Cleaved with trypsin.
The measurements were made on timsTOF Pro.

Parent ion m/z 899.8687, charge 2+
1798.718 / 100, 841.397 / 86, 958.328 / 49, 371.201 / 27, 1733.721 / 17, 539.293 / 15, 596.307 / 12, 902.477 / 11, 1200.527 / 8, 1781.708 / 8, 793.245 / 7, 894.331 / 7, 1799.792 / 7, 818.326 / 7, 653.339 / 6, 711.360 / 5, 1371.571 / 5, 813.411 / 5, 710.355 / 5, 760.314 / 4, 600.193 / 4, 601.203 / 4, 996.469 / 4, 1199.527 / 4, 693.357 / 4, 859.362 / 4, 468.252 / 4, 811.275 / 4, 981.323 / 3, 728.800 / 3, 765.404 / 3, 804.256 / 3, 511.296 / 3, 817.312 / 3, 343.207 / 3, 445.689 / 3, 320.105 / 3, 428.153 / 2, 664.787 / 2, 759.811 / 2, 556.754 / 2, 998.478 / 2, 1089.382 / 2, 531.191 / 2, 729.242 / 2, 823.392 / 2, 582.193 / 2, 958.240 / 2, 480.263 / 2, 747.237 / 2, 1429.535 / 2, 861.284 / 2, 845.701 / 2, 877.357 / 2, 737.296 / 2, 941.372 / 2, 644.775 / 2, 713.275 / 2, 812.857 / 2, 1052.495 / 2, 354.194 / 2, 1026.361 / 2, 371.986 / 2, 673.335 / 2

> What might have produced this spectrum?
KGGGAPAGGGMPGGM(ox)GDM(ox)DF
Conf.: 90%

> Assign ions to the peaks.
1798.718,prec
841.397,b11
958.328,y9
371.201,b5
539.293,b7
596.307,b8
894.331,y9-CH4SO
653.339,b9
1371.571,b17
710.355,b10
760.314,b18^2 13C
600.193,y5
1199.527,b15
468.252,b6
804.256,y7
511.296,a7
817.312,b19^2
343.207,a5
428.153,y3
759.811,b18^2
1089.382,y10
823.392,b11-H2O
582.193,y5-H2O
747.237,y6
861.284,y8
1052.495,b14